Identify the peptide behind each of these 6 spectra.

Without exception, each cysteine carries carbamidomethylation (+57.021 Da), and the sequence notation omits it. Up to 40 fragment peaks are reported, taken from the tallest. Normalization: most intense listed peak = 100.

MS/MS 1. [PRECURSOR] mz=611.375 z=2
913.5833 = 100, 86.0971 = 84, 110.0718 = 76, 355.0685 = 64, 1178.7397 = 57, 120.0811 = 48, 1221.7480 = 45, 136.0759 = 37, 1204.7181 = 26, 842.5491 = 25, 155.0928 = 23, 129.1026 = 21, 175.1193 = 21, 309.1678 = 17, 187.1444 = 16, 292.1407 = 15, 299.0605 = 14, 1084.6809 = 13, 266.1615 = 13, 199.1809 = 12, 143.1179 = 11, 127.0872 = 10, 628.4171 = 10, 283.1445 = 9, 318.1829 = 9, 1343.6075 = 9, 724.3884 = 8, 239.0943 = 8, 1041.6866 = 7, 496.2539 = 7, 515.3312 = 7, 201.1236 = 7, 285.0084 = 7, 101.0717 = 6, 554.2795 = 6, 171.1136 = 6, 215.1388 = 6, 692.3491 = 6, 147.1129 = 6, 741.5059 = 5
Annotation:
175.12,y1 +R
515.33,y5
628.42,y6 +L
741.51,y7 +L
842.55,y8 +T
913.58,y9 +A
1084.68,y10 +K(carb)
309.17,b2 +HK(carb)
292.14,b2-17
1221.75,p
143.12,int(LG-28)
171.11,int(LG)
187.14,int(TL-28)
215.14,int(TL)
86.10,L/I immonium
110.07,H immonium
Putative peptide: HK(carb)ATLLGLGLR (prob. 0.85) / another sequence or form (prob. 0.15)
Theoretical neutral mass: 1220.7353 Da

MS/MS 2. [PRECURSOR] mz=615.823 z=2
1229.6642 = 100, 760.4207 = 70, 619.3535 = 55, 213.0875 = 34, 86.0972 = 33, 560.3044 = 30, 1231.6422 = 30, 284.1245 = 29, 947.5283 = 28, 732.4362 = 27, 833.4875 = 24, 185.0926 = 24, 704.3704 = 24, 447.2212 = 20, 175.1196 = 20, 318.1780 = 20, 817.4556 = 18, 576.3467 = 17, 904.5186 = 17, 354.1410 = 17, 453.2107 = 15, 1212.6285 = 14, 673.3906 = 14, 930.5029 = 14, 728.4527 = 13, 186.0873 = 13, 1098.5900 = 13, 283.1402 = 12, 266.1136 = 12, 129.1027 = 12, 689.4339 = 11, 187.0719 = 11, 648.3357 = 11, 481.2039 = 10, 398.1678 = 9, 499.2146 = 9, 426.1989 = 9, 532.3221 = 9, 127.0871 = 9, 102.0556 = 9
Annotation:
175.12,y1 +R
532.32,y4 +SVK(carb)
619.35,y5 +S
732.44,y6 +I
833.49,y7 +T
947.53,y8 +N
213.09,b2 +DP
284.12,b3 +A
398.17,b4 +N
499.21,b5 +T
930.50,y8-17
1098.59,y10-17
266.11,b3-18
481.20,b5-18
185.09,a2
186.09,int(AN)
283.14,int(PAN)
86.10,L/I immonium
Putative peptide: DPANTISSVK(carb)R (prob. 0.90)
Theoretical neutral mass: 1229.6364 Da

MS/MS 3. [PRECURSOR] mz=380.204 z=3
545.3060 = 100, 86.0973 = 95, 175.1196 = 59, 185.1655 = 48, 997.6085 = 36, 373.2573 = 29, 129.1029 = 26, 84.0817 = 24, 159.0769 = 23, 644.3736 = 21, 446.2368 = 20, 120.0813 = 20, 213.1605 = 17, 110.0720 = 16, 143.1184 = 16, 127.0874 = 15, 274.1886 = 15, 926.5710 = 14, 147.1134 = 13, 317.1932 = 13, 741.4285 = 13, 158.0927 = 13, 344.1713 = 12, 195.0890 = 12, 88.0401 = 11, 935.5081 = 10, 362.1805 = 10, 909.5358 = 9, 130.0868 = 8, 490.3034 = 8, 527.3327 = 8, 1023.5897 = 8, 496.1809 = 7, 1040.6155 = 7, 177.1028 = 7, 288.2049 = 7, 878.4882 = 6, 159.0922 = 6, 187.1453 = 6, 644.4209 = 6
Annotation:
175.12,y1 +R
274.19,y2 +V
373.26,y3 +V
496.18,b5
158.09,y1-17
527.33,y4-17
741.43,y6-17
878.49,y7-17
935.51,y8-17
88.04,a1
159.08,a2
110.07,H immonium
Putative peptide: DAGHDVK(carb)VVR (prob. 0.90)
Theoretical neutral mass: 1137.5891 Da

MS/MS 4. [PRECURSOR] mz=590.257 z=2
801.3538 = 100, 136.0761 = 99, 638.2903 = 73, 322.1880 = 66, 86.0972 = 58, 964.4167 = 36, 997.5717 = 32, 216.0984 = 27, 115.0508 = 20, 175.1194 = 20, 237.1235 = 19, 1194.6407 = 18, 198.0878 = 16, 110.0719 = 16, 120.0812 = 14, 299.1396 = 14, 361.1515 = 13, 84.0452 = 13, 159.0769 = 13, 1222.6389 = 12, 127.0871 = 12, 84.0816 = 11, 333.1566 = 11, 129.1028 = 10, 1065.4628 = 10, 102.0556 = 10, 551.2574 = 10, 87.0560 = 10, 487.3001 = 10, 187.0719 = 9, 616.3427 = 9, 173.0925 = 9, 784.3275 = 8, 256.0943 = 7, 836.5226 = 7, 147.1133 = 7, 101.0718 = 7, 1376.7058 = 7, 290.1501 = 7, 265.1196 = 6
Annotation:
175.12,y1 +R
322.19,y2 +F
551.26,y4 +ND
638.29,y5 +S
801.35,y6 +Y
964.42,y7 +Y
1065.46,y8 +T
115.05,b1 +(carb)-A
216.10,b2 +T
784.33,y6-17
198.09,b2-18
361.15,b3-18
87.06,a1
237.12,int(TY-28)
265.12,int(TY)
120.08,F immonium
136.08,Y immonium
Putative peptide: (carb)-ATYYSNDFR (prob. 0.85) / another sequence or form (prob. 0.15)
Theoretical neutral mass: 1178.4993 Da

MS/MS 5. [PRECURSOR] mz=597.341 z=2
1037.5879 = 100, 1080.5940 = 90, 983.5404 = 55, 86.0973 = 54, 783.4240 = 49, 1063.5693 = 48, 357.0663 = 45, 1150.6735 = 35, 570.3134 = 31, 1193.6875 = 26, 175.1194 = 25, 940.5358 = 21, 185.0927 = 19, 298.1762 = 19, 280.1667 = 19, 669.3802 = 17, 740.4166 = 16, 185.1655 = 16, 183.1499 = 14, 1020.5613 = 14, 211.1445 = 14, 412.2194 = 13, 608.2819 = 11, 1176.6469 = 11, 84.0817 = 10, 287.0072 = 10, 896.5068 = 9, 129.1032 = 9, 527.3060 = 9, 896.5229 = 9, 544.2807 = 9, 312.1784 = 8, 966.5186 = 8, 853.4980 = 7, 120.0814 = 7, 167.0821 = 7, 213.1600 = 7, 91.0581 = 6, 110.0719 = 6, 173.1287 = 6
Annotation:
175.12,y1 +R
312.18,y2 +H
570.31,y4 +SK(carb)
669.38,y5 +V
783.42,y6 +N
896.51,y7 +I
983.54,y8 +S
1080.59,y9 +P
211.14,b2 +IP
298.18,b3 +S
966.52,y8-17
1063.57,y9-17
280.17,b3-18
183.15,a2
167.08,int(PS-18)
185.09,int(PS)
412.22,int(PSIN)
86.10,L/I immonium
110.07,H immonium
Putative peptide: IPSINVSK(carb)HR (prob. 0.85) / another sequence or form (prob. 0.15)
Theoretical neutral mass: 1192.6677 Da

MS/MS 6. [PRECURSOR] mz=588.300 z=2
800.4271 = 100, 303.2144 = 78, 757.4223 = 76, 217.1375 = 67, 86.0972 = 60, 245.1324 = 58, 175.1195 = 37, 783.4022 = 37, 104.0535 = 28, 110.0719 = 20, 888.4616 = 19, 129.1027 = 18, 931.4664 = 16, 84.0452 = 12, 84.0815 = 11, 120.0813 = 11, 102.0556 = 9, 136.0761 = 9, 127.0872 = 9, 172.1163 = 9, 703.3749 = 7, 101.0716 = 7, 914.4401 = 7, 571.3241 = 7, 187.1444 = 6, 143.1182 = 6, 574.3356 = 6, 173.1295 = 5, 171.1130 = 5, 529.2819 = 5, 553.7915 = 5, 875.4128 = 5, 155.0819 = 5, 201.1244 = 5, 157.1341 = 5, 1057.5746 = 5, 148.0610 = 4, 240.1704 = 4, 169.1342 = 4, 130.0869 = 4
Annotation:
175.12,y1 +R
574.34,y4 +DK(carb)I
703.37,y5 +E
800.43,y6 +P
931.47,y7 +M
245.13,b2 +ML
783.40,y6-17
914.44,y7-17
217.14,a2
84.05,E-18 immonium
86.10,L/I immonium
102.06,E immonium
104.05,M immonium
Putative peptide: MLMPEDK(carb)IR (prob. 0.90)
Theoretical neutral mass: 1174.5839 Da

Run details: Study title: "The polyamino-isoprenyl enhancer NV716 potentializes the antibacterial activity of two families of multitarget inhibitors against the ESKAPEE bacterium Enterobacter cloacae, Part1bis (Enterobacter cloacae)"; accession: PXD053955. Organism of origin: Enterobacter cloacae. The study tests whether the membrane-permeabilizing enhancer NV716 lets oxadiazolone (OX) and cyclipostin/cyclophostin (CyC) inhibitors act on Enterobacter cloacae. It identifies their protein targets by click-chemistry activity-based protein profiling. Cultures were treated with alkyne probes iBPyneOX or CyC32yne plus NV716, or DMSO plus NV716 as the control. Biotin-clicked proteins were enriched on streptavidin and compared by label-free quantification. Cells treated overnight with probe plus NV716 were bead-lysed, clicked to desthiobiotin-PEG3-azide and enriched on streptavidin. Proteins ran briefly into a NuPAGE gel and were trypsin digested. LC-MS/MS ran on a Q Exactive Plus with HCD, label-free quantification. The digesting enzyme was trypsin. The peptides were measured on Q Exactive Plus. Note that fragments of known charge are reported as if singly charged.